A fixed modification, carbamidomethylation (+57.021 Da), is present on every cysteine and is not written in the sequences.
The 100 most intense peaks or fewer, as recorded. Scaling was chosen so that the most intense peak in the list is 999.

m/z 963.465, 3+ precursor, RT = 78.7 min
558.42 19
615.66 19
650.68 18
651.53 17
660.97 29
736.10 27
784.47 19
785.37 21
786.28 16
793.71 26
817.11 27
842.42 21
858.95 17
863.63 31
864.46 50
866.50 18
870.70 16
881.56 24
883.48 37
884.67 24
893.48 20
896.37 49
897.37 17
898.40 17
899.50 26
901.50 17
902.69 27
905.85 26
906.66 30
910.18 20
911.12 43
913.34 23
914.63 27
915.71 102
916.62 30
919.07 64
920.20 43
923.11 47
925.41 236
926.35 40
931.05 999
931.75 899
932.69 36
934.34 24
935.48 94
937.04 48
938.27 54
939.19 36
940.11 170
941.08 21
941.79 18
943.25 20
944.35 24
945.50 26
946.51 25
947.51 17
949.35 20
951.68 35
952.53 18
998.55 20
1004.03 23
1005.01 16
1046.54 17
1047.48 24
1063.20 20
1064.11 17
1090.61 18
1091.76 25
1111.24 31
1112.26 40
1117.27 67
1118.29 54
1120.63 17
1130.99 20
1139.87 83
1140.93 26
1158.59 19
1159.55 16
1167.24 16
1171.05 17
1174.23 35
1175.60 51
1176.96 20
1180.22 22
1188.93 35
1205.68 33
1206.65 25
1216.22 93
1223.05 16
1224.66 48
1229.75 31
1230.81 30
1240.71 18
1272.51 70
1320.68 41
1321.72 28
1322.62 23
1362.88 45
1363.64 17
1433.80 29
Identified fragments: {"883.48": "y(7)", "998.55": "y(8)", "842.42": "y(14)²⁺", "940.11": "y(24)³⁺", "1205.68": "b(11)", "1320.68": "b(12)", "1433.80": "b(13)", "1229.75": "y(11)-H3PO4", "1139.87": "y(20)-H3PO4²⁺", "931.05": "precursor-H3PO4³⁺", "884.67": "y(7) 13C", "1206.65": "b(11) 13C", "1321.72": "b(12) 13C"}
Best hit: ALQEAHQQALDDLQAEEDKVNTLT(+79.97)K (0.70); ALQEAHQQALDDLQAEEDKVNT(+79.97)LTK (0.30)
These differ only in where the modification sits.

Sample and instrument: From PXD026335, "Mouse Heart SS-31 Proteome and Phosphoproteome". Sample species: Mus musculus. Hearts ground in liquid nitrogen, lysed in 8 M urea, reduced, alkylated and trypsin-digested, then desalted on tC18. Phosphopeptides enriched by Fe-IMAC; nanoLC C18 90 min gradient on an Orbitrap Velos, top-20 CID data-dependent acquisition. Cleaved with trypsin. Precursors were fragmented using CID. Expect fragment mass errors of up to 0.5 m/z.